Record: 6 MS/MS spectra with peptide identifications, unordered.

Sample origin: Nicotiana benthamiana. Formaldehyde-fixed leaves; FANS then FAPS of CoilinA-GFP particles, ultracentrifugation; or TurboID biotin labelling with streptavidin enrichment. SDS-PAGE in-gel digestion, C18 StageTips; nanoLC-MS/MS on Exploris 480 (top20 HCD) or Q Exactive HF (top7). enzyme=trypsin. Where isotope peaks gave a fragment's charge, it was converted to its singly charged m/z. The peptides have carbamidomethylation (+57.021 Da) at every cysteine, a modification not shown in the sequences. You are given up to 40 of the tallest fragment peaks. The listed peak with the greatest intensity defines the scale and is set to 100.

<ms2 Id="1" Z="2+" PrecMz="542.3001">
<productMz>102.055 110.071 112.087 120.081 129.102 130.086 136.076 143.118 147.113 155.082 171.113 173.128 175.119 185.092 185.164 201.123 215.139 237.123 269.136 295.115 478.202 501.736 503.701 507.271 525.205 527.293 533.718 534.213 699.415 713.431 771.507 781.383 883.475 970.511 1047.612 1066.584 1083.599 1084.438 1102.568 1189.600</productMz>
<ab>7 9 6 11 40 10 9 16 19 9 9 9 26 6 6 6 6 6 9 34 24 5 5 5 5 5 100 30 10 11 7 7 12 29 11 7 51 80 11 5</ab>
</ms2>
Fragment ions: y1 +K 147.113; y4 +HDK 527.293; y7 +GWL 883.475; y8 +S 970.511; b2 +IS 201.123; y1-H2O 129.102; y1-NH3 130.086; a2 173.128; precursor 1083.599; immonium H 110.071
Proposed sequence: ISGWLHDKK, fairly high, 90%

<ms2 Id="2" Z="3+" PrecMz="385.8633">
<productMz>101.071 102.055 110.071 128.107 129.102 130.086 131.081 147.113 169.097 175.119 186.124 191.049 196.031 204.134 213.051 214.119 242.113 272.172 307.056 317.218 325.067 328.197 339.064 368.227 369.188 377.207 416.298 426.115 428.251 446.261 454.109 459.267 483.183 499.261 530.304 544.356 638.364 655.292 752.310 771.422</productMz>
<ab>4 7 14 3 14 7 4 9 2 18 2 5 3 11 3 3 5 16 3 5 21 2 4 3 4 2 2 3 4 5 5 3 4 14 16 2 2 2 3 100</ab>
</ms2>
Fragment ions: y1 +K 147.113; y3 +LR 416.298; y4 +Q 544.356; b4 483.183; y1-H2O 129.102; y1-NH3 130.086; y5-H2O²⁺ 328.197; immonium Q 101.071; immonium E 102.055; immonium H 110.071
Proposed sequence: HTEDEQLRK, fairly high, 90%

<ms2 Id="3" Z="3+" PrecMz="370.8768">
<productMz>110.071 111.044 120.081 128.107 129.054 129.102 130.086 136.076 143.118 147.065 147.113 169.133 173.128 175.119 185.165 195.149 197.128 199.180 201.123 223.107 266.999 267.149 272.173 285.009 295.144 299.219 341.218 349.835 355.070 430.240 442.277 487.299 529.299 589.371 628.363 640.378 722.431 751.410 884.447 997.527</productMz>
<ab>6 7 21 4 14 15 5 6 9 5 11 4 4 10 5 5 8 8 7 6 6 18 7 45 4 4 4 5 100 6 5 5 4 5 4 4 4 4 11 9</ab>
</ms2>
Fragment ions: y1 +K 147.113; y5 640.378; y7 +DE 884.447; y8 +L 997.527; y1-H2O 129.102; y1-NH3 130.086; y2-NH3 267.149; y6-H2O 751.410; a2 199.180; immonium H 110.071
Proposed sequence: LLDELDKHK, high, 98%

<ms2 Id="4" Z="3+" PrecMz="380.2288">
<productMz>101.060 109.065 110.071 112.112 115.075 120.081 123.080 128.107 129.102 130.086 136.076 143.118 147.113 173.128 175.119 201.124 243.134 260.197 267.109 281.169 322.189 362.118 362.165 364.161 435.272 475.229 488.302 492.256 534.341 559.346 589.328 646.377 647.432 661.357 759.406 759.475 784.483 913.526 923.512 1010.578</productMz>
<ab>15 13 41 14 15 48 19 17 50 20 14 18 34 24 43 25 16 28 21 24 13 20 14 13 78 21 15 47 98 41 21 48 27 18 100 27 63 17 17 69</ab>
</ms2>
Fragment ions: y1 +R 175.119; y2 +F 322.189; y3 +I 435.272; y4 +V 534.341; y6 +HI 784.483; y7 +E 913.526; y8 +P 1010.578; b4 492.256; b4-NH3 475.229; EH internal 267.109; PEH internal 364.161; immonium H 110.071; immonium F 120.081
Proposed sequence: KPEHIVIFR, high, 99%

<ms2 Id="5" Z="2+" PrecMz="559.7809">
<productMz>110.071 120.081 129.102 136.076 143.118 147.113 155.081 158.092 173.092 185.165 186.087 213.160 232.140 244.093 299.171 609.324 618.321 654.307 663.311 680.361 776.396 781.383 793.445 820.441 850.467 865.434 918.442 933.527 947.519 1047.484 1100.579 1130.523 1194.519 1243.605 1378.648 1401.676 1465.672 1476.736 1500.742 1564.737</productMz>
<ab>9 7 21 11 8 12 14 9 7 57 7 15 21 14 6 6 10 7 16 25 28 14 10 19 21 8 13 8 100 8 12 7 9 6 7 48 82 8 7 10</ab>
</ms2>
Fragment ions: y1 +K 147.113; y6 663.311; y7 +L 776.396; b3 +GDA 244.093; y1-H2O 129.102
Proposed sequence: GDAVLDLACGK, fairly high, 90%

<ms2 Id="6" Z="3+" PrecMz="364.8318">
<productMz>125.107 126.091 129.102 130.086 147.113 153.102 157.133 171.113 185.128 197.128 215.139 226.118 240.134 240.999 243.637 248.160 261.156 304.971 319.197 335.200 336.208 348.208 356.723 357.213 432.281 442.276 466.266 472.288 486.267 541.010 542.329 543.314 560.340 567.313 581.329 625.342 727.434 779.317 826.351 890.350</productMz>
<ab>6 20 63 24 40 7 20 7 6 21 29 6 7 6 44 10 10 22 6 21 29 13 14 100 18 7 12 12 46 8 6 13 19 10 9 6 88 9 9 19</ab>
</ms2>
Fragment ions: y1 +K 147.113; y6 779.317; b2 +AL 185.128; y1-H2O 129.102; y1-NH3 130.086; y7-H2O 890.350; a2 157.133
Proposed sequence: ALECTHM[+15.9949]SK, fairly high, 90%